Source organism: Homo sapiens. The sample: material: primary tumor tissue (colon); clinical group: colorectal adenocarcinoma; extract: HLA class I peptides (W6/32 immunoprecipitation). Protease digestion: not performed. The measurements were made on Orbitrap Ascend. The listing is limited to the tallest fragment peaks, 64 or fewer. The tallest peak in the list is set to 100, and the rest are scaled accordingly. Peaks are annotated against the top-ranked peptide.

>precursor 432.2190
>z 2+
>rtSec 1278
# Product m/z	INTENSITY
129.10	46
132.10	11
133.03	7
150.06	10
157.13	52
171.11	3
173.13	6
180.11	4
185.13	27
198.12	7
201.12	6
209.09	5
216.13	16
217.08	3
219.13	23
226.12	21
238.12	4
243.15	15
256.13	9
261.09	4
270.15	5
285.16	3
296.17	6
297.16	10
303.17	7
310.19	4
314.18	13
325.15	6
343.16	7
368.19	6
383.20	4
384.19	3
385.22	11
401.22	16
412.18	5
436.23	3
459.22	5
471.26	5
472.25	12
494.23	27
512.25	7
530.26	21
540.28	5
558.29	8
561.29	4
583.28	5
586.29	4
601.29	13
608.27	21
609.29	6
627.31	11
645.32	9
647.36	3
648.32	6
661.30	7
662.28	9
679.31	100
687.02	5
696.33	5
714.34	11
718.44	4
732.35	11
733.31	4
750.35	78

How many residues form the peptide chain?
Residue count: 8.

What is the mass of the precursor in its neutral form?
The value is 862.423 Da, the product of (m/z − 1.00728) and 2.

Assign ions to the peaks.
150.06 y_1
494.23 y_4
608.27 y_5
679.31 y_6
750.35 y_7
185.13 b_2
261.09 y_2-H2O
661.30 y_6-H2O
662.28 y_6-NH3
733.31 y_7-NH3
157.13 a_2
198.12 int. KS-H2O
216.13 int. KS
217.08 int. SE
243.15 int. NK
314.18 int. ANK
385.22 int. AANK
401.22 int. ANKS
459.22 int. NKSE

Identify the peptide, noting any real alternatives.
1) LAANKSEM, probability 0.99